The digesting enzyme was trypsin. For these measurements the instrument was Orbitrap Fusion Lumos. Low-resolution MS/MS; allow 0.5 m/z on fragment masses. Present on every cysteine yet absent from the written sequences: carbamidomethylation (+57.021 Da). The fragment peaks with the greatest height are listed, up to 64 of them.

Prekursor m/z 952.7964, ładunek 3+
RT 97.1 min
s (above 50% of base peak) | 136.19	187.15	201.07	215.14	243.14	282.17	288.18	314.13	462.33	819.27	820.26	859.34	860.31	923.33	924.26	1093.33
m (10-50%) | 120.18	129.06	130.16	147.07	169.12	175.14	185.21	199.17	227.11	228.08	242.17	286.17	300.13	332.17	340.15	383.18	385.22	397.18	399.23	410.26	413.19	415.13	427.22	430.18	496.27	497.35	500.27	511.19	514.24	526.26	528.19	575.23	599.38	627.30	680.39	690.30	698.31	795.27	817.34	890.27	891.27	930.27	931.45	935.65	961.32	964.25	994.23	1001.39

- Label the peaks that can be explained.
  y1 175.14; y2 288.18; y7 923.33; y8 994.23; y15²⁺ 930.27; b2 187.15; b3 300.13; b4 413.19; b5 514.24; b6 627.30; b7 698.31; b3-H2O 282.17; b5-H2O 496.27; b7-H2O 680.39; F immonium 120.18

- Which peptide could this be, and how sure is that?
  VSLITLASDPELYNQFAAPM(ox)M(ox)EDLR (0.99)

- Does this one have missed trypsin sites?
  The peptide contains none.